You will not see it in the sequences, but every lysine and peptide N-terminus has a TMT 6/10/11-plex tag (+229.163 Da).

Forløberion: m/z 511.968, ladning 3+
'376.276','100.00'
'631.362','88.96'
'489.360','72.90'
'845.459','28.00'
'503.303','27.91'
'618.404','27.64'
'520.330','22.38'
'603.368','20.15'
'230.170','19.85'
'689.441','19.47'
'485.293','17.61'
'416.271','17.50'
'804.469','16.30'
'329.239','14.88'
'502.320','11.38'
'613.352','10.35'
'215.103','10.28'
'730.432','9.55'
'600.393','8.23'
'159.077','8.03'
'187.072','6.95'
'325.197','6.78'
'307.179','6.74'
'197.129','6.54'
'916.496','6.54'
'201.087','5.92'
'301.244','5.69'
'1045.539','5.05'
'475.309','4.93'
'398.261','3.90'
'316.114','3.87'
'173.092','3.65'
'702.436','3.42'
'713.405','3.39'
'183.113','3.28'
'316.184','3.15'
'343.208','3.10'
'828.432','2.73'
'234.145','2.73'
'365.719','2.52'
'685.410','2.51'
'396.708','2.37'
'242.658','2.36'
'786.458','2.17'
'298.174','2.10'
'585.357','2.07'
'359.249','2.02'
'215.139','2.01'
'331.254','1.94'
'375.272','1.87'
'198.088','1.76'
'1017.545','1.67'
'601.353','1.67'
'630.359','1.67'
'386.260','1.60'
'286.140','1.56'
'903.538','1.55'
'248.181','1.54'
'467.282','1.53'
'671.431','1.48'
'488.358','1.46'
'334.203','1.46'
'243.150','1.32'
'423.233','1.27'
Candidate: VSSQVDAEIK (prob. 0.99)
PTMs: only the fixed ones; Chemical formula: C61[13C]8H118N14[15N]2O22; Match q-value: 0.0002; Protein: ATP synthase subunit d, mitochondrial (ATPsynD, Q24251); Position in protein: 86-95; Species: Drosophila melanogaster; Observed mass: 1532.882 Da
What each peak is:
'376.276','100.00' [y1]
'631.362','88.96' [b4]
'489.360','72.90' [y2]
'845.459','28.00' [b6]
'503.303','27.91' [b3]
'618.404','27.64' [y3]
'520.330','22.38' [unknown]
'603.368','20.15' [a4]
'230.170','19.85' [cleaved tag]
'689.441','19.47' [y4]
'485.293','17.61' [b3-H2O]
'416.271','17.50' [b2]
'804.469','16.30' [y5]
'329.239','14.88' [b1]
'502.320','11.38' [unknown]
'613.352','10.35' [b4-H2O]
'215.103','10.28' [int(VD)]
'730.432','9.55' [b5]
'600.393','8.23' [y3-H2O]
'159.077','8.03' [int(DA-CO)]
'187.072','6.95' [int(DA)]
'325.197','6.78' [unknown]
'307.179','6.74' [unknown]
'197.129','6.54' [unknown]
'916.496','6.54' [b7]
'201.087','5.92' [int(AE)]
'301.244','5.69' [a1]
'1045.539','5.05' [b8]
'475.309','4.93' [a3]
'398.261','3.90' [b2-H2O]
'316.114','3.87' [int(DAE)]
'173.092','3.65' [int(AE-CO)]
'702.436','3.42' [a5]
'713.405','3.39' [b5-NH3]
'183.113','3.28' [unknown]
'316.184','3.15' [unknown]
'343.208','3.10' [unknown]
'828.432','2.73' [b6-NH3]
'234.145','2.73' [unknown]
'365.719','2.52' [unknown]
'685.410','2.51' [unknown]
'396.708','2.37' [unknown]
'242.658','2.36' [unknown]
'786.458','2.17' [y5-H2O]
'298.174','2.10' [unknown]
'585.357','2.07' [unknown]
'359.249','2.02' [y1-NH3]
'215.139','2.01' [unknown]
'331.254','1.94' [unknown]
'375.272','1.87' [unknown]
'198.088','1.76' [unknown]
'1017.545','1.67' [a8]
'601.353','1.67' [unknown]
'630.359','1.67' [unknown]
'386.260','1.60' [unknown]
'286.140','1.56' [int(VDA)]
'903.538','1.55' [y6]
'248.181','1.54' [unknown]
'467.282','1.53' [unknown]
'671.431','1.48' [y4-H2O]
'488.358','1.46' [unknown]
'334.203','1.46' [unknown]
'243.150','1.32' [unknown]
'423.233','1.27' [unknown]

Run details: The biological source of the sample is Drosophila melanogaster. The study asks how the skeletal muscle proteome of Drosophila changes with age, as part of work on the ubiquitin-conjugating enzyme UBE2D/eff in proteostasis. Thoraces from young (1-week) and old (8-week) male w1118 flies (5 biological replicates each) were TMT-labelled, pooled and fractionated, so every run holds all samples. Sample details: run type: fraction series; strain: w1118; material: thorax (skeletal muscle), male; mixed conditions: age 1 week and 8 weeks; fraction: 10. Enzymatic digestion was performed using trypsin. Acquisition: HCD on Orbitrap Fusion.